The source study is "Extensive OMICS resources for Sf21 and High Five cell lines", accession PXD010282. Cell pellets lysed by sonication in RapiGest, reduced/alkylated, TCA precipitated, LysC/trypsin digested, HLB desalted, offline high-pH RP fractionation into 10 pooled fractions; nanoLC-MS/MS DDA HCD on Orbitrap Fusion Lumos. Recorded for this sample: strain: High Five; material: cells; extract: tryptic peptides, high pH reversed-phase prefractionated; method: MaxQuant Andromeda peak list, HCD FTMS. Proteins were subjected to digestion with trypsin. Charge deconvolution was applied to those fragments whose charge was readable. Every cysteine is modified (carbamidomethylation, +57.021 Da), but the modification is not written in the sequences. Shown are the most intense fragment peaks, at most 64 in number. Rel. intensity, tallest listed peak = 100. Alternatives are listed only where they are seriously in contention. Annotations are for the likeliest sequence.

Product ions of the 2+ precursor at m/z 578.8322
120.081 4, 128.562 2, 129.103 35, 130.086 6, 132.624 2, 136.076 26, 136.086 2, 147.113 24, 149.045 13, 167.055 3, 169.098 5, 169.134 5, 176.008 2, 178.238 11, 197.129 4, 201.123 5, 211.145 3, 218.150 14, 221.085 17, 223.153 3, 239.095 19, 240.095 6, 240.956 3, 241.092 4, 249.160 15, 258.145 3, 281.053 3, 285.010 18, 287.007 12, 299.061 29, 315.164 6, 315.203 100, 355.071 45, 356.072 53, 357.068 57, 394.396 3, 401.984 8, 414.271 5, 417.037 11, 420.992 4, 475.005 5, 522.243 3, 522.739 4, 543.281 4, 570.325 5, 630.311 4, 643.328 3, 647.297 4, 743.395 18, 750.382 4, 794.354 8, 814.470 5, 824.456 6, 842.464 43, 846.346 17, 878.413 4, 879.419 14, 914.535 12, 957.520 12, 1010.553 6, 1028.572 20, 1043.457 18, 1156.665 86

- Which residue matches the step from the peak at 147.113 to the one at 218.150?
  Spacing 71.037 -> alanine (A), residue mass 71.037.

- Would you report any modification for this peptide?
  Modifications to report: none.

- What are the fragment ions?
  147.113 = y1, 218.150 = y2, 315.203 = y3, 414.271 = y4, 957.520 = y9, 1028.572 = y10, 315.164 = b3, 543.281 = b5, 630.311 = b6, 743.395 = b7, 842.464 = b8, 1010.553 = b10, 129.103 = y1-H2O, 130.086 = y1-NH3, 201.123 = y2-NH3, 824.456 = b8-H2O, 814.470 = a8, 570.325 = precursor-NH3 2+, 1156.665 = precursor

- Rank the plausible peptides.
  KADDLSLVPAK
Reliability: very strong, 99%

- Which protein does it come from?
  U5 small nuclear ribonucleoprotein 40 kDa protein (LOC113503864, A0A7E5WNS6, Trichoplusia ni), residues 9 to 19.

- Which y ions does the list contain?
  y1, y2, y3, y4, y9 and y10.

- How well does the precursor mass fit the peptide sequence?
  Using the theoretical m/z of 578.8322, one obtains an error of -0.1 ppm.